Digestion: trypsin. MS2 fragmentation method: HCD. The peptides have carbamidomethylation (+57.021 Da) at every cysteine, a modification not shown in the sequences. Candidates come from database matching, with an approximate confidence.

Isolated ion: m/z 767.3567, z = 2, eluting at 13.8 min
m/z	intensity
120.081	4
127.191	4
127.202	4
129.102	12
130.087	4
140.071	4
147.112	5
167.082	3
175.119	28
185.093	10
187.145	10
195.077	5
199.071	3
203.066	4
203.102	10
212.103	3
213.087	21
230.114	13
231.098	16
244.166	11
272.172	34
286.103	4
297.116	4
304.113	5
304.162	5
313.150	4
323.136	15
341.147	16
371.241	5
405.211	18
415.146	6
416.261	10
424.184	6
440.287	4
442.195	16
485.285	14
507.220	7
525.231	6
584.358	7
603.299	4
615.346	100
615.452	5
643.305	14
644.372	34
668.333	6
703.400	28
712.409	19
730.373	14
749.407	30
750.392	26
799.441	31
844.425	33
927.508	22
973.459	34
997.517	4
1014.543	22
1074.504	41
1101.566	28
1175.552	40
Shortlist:
1. SDTESSQSGAVNVPR (0.90)
Modified residues: none; Cleavages seen: 12 of 14; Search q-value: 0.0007; Order taken from the database: S1-D2, G9-A10
Peak annotations:
175.119 y1
203.066 b2
272.172 y2
286.103 b3-H2O
304.113 b3
371.241 y3
415.146 b4-H2O
485.285 y4
584.358 y5
712.409 y7
799.441 y8
927.508 y9
997.517 y10-NH3
1014.543 y10
1101.566 y11